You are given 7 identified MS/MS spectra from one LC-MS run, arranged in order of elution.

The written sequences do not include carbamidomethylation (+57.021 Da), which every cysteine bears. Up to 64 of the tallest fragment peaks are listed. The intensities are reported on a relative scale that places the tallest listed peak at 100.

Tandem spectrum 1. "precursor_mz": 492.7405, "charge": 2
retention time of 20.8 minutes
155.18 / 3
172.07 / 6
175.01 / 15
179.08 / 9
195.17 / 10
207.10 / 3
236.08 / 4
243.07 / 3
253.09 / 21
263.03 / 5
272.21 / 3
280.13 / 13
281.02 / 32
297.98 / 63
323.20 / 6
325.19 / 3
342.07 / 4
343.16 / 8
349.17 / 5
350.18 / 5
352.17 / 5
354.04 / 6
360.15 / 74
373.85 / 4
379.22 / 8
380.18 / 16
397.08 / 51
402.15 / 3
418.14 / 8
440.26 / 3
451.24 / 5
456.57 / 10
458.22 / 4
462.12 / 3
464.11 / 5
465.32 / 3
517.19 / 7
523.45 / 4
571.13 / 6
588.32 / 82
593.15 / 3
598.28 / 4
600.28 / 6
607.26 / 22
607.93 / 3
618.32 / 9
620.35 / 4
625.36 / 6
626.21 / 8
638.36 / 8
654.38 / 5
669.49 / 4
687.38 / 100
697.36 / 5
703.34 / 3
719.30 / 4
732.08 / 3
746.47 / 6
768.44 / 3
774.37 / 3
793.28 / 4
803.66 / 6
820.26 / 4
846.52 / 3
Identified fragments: 687.38 (y6), 588.32 (y5), 360.15 (y3), 297.98 (b2), 397.08 (b3), 607.26 (b5-H2O), 380.18 (b3-NH3), 175.01 (y1), 280.13 (b2-H2O), 343.16 (y3-NH3), 379.22 (b3-H2O), 625.36 (b5), 458.22 (y4-NH3), 793.28 (b7-NH3)
Putative peptide: CHVIDANR 99%
Chemical formula: C39H65N15O13S | Stretches of unproven order: C1-H2, I4-D5, A6-N7

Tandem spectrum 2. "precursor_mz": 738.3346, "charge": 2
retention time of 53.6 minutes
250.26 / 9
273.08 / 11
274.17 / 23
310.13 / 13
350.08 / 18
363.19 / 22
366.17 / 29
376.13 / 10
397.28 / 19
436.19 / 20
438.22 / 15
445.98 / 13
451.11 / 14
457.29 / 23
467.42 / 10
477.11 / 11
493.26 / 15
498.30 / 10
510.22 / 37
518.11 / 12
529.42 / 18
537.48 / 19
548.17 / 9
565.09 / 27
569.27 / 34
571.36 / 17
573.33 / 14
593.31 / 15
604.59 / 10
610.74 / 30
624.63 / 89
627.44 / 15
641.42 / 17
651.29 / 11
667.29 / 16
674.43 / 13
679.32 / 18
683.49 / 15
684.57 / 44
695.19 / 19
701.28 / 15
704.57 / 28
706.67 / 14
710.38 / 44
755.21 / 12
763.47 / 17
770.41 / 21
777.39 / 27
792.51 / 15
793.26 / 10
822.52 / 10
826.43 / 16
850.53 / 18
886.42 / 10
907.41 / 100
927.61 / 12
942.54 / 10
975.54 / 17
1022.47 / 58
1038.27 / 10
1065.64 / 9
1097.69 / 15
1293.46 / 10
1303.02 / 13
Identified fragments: 907.41 (y11), 624.63 (y14²⁺), 1022.47 (y12), 569.27 (b6), 363.19 (y3), 770.41 (b9), 436.19 (b5-H2O), 397.28 (y9²⁺), 850.53 (y10), 793.26 (y9), 548.17 (y6)
Putative peptide: GGIPEDGGSGTGGAGMR 99%
Chemical formula: C57H94N20O24S | Stretches of unproven order: G1-I3, P4-E5, G10-T11, G12-A14, G15-R17

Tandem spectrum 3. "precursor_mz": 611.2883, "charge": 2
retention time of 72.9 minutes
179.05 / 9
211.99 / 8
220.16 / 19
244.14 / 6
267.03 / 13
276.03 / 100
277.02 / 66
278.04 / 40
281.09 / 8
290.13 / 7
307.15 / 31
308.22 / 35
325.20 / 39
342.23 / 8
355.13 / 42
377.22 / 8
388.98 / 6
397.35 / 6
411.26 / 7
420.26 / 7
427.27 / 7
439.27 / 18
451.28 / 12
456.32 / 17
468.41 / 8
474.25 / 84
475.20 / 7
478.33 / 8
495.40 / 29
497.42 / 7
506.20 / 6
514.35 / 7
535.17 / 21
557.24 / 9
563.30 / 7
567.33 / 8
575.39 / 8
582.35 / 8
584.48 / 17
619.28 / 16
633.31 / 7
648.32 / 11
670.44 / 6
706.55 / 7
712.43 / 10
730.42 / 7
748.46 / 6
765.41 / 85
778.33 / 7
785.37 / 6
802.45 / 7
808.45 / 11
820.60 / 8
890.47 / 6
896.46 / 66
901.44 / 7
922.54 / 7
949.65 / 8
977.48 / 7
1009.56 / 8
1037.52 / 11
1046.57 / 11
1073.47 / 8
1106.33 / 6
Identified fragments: 307.15 (y2), 535.17 (y4), 648.32 (y5), 808.45 (y6), 1037.52 (y8), 557.24 (b5-NH3), 290.13 (y2-NH3), 420.26 (y3), 922.54 (y7), 802.45 (b7), 670.44 (b6-NH3), 785.37 (b7-NH3), 397.35 (b4-NH3)
Putative peptide: IADNCIDICK 90%
Chemical formula: C49H84N14O18S2 | Stretches of unproven order: I1-A2, C9-K10

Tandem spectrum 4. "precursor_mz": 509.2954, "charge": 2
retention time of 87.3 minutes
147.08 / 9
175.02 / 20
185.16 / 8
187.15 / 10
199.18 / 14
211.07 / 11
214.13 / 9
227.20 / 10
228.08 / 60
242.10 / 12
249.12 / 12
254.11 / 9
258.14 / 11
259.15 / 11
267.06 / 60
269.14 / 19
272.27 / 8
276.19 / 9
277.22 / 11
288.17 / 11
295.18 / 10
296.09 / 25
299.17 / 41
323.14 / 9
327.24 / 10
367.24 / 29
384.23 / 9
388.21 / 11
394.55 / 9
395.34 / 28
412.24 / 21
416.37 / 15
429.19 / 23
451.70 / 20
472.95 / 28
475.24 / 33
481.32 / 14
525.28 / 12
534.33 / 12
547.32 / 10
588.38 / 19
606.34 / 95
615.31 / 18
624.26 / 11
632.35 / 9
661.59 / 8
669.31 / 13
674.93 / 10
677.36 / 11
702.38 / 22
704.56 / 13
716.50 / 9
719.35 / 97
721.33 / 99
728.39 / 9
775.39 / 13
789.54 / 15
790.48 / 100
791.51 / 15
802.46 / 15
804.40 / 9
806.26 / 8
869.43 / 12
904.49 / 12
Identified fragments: 790.48 (y7), 719.35 (y6), 606.34 (y5), 228.08 (b2), 299.17 (b3), 475.24 (y4), 702.38 (y6-NH3), 412.24 (b4), 791.51 (y7+i), 904.49 (y8), 525.28 (b5-H2O), 211.07 (b2-NH3), 388.21 (y3), 147.08 (y1)
Putative peptide: INAIMSQIK 99%
Chemical formula: C44H80N12O13S | Stretches of unproven order: Q7-I8

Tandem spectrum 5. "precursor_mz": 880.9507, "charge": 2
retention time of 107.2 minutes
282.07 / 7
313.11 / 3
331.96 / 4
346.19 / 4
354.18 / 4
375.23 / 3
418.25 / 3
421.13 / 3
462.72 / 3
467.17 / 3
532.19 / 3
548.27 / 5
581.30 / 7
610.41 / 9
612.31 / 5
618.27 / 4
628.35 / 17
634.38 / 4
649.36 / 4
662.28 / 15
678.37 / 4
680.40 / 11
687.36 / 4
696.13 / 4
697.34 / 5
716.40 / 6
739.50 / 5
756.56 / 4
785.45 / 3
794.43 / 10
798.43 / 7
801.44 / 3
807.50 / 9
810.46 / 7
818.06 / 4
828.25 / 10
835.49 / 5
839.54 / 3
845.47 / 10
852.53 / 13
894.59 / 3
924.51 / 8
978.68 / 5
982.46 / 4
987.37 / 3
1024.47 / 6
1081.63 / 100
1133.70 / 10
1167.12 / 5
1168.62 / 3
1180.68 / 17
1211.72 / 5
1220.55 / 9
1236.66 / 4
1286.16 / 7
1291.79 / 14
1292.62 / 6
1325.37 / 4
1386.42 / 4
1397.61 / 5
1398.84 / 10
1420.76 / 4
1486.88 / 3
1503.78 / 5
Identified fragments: 1081.63 (y10), 1180.68 (y11), 628.35 (y6), 662.28 (b6-H2O), 680.40 (b6), 1133.70 (b10), 610.41 (y6-H2O), 581.30 (b5), 739.50 (y7-NH3), 346.19 (b3-H2O), 756.56 (y7), 375.23 (y3), 421.13 (b4)
Putative peptide: YVTGCVPLDQPGVVEK 90%
Chemical formula: C78H125N19O25S | Stretches of unproven order: Y1-G4, P7-D9, P11-V13, V14-K16

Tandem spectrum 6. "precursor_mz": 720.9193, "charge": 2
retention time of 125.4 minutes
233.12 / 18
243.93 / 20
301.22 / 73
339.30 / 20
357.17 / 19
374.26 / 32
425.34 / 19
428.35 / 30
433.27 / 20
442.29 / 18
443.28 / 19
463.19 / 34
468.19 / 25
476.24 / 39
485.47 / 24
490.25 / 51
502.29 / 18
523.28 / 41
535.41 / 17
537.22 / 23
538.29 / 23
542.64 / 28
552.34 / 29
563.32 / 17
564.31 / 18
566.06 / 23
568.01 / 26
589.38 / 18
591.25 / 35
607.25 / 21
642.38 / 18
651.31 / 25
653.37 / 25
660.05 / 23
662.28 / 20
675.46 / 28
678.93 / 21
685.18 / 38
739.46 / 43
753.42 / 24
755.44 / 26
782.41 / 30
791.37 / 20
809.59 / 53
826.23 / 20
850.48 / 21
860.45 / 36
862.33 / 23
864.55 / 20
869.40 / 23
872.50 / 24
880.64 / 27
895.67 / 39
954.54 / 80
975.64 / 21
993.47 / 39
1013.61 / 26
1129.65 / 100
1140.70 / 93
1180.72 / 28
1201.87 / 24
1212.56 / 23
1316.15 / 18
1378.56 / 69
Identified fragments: 1140.70 (b10), 954.54 (y9), 301.22 (y3), 739.46 (y7), 591.25 (y11²⁺), 374.26 (b3), 782.41 (b7-NH3), 1180.72 (y11), 1013.61 (a9), 233.12 (a2), 642.38 (y6)
Putative peptide: FILINTPQNVPGK 99%
Chemical formula: C67H109N17O18 | Stretches of unproven order: F1-I2, N5-T6, Q8-V10, P11-K13

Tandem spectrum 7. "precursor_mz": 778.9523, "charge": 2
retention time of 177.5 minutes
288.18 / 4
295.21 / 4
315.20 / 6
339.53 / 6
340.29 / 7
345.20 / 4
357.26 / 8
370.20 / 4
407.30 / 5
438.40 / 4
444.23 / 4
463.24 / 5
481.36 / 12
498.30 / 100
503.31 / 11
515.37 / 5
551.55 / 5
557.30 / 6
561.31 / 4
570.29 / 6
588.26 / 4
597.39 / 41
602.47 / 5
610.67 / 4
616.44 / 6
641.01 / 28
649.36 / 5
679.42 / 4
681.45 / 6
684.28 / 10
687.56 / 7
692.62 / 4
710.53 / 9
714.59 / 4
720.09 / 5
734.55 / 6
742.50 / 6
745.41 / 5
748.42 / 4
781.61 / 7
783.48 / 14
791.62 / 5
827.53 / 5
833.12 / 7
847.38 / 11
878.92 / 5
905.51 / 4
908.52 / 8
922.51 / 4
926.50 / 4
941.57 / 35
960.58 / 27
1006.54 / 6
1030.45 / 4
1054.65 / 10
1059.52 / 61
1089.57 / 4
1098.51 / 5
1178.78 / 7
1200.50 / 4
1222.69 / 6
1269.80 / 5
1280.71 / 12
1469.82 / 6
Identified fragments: 498.30 (y4), 1059.52 (b9), 597.39 (y5), 941.57 (y8), 641.01 (y11²⁺), 960.58 (b8), 1280.71 (y11), 481.36 (y4-NH3), 847.38 (b7), 503.31 (b4), 1054.65 (y9), 710.53 (y6), 781.61 (y7), 616.44 (b5), 1269.80 (b11), 588.26 (a5), 288.18 (y2), 748.42 (a6)
Putative peptide: YLPEICALVPLIR 99%
Chemical formula: C73H121N17O18S | Stretches of unproven order: Y1-L2, P3-E4, P10-L11, I12-R13

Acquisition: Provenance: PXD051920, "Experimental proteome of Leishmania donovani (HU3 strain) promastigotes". The biological source of the sample is Leishmania donovani. Deep proteome profiling of Leishmania donovani HU3 promastigotes used for proteogenomic re-annotation of the genome, including new protein-coding genes, N-terminal extensions and post-translational modifications. A single cultured sample was digested by different procedures (S-Trap or in-gel, trypsin or chymotrypsin) and analysed by LC-MS/MS; there are no experimental groups. Mid-log promastigotes lysed in SDS/urea buffer; S-Trap trypsin digestion or short-run SDS-PAGE in-gel digestion with trypsin or chymotrypsin; C18 desalting; nanoLC (180 min gradient, C18) on LTQ-Orbitrap Velos Pro, top-20 DDA with dynamic exclusion. The sample: strain: HU3; material: promastigote cells; time: mid-logarithmic growth phase; medium: RPMI with 10% fetal bovine serum and hemin. Proteolysis was carried out with trypsin. MS/MS acquired on LTQ Orbitrap Velos. Low-resolution MS/MS; allow 0.5 m/z on fragment masses.